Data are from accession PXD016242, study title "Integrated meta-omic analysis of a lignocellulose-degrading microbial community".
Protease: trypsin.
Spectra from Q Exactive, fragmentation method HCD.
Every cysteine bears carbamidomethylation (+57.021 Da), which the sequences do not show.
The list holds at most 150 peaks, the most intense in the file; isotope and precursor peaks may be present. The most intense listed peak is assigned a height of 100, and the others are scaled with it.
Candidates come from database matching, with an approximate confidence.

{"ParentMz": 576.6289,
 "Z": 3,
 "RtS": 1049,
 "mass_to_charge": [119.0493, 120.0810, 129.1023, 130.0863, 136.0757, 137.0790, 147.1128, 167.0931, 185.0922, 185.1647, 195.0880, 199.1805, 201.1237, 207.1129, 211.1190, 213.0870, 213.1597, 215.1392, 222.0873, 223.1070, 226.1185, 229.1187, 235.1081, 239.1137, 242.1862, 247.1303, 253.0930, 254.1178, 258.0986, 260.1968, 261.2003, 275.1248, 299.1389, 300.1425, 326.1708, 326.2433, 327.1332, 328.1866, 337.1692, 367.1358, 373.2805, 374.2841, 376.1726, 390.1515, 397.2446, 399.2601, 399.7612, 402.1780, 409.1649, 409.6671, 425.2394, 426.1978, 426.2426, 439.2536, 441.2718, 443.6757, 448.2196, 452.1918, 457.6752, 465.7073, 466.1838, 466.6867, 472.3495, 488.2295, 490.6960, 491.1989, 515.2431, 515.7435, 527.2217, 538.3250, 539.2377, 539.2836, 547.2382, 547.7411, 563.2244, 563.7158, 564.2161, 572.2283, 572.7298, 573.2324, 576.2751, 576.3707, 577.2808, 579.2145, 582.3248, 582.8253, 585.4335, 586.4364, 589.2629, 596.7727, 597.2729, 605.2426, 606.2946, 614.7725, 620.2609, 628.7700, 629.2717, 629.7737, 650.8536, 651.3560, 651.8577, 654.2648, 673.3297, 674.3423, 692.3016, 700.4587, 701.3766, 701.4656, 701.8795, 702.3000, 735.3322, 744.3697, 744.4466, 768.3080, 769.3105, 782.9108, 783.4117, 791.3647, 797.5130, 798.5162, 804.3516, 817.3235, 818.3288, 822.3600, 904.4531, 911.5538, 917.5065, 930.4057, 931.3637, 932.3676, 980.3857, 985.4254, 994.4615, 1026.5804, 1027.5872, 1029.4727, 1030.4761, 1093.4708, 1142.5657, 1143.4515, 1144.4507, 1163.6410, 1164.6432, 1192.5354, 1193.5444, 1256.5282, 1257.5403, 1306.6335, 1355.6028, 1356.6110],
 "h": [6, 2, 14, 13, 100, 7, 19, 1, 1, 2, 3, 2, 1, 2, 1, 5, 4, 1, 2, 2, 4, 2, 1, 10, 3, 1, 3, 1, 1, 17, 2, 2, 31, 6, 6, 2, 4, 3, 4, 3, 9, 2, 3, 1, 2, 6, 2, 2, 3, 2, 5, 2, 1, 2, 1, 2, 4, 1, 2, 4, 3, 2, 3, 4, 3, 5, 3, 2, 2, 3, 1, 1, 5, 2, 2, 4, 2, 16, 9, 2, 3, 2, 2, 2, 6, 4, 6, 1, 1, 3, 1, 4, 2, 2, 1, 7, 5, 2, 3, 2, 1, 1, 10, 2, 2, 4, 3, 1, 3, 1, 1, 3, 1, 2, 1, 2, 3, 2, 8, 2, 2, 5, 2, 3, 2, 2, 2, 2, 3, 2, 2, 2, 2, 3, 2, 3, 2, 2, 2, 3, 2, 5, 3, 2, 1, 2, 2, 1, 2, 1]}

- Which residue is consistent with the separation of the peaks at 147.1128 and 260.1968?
  Observed 113.0840, residue mass 113.0841, matched to leucine or isoleucine (L/I).

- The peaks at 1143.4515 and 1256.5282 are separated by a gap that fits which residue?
  For a gap of 113.0767, the match is leucine or isoleucine (L/I), with residue mass 113.0841.

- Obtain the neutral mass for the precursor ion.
  It comes to 1726.865 Da, via (m/z − 1.00728) × 3.

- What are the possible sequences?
  YYTHHDNPDLVILK (0.99)

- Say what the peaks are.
  129.1023 (y1-H2O); 130.0863 (y1-NH3); 136.0757 (Y immonium); 137.0790 (Y immonium iso1); 147.1128 (y1); 185.0922 (int PD-CO); 185.1647 (int LV-CO); 201.1237 (int DL-CO); 211.1190 (int TH-CO); 213.0870 (int PD); 213.1597 (int LV); 229.1187 (int DL); 239.1137 (int TH); 242.1862 (y2-H2O); 247.1303 (int HH-CO); 253.0930 (int HD); 260.1968 (y2); 261.2003 (y2 iso1); 275.1248 (int HH); 299.1389 (a2); 300.1425 (a2 iso1); 326.1708 (int PDL); 326.2433 (int LVI); 327.1332 (b2); 328.1866 (int DLV); 367.1358 (int HDN); 373.2805 (y3); 374.2841 (y3 iso1); 376.1726 (int THH); 390.1515 (int HHD); 399.2601 (y7++); 399.7612 (y7++ iso1); 402.1780 (int YTH); 409.1649 (b6++); 409.6671 (b6++ iso1); 425.2394 (int PDLV); 426.2426 (int PDLV iso1); 441.2718 (int DLVI); 457.6752 (b7-NH3++); 466.1838 (b7++); 466.6867 (b7++ iso1); 472.3495 (y4); 491.1989 (int THHD); 538.3250 (int PDLVI); 539.2377 (int YTHH); 563.2244 (b9-H2O++); 563.7158 (b9-NH3++); 564.2161 (b9-NH3++ iso1); 572.2283 (b9++); 572.7298 (b9++ iso1); 573.2324 (b9++ iso2); 582.3248 (y10++); 582.8253 (y10++ iso1); 585.4335 (y5); 586.4364 (y5 iso1); 620.2609 (b10-NH3++); 628.7700 (b10++); 629.2717 (b10++ iso1); 629.7737 (b10++ iso2); 650.8536 (y11++); 651.3560 (y11++ iso1); 651.8577 (y11++ iso2); 700.4587 (y6); 701.3766 (y12++); 701.4656 (y6 iso1); 701.8795 (y12++ iso1); 702.3000 (b5); 782.9108 (y13++); 783.4117 (y13++ iso1); 797.5130 (y7); 798.5162 (y7 iso1); 817.3235 (b6); 818.3288 (b6 iso1); 911.5538 (y8); 931.3637 (b7); 932.3676 (b7 iso1); 1026.5804 (y9); 1027.5872 (y9 iso1); 1143.4515 (b9); 1144.4507 (b9 iso1); 1163.6410 (y10); 1164.6432 (y10 iso1); 1256.5282 (b10); 1257.5403 (b10 iso1); 1355.6028 (b11); 1356.6110 (b11 iso1)

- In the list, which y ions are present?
  y1, y2, y3, y4, y5, y6, y7, y8, y9, y10, y11, y12 and y13.

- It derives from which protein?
  Transcriptional repressor, LexA family (Cthe_2208, A3DHI1, Acetivibrio thermocellus), residues 153 to 166.

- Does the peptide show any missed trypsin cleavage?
  No site was missed.

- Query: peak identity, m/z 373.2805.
  The signal at m/z 373.2805 is annotated y3: the last 3 residues (ILK), charge 1+.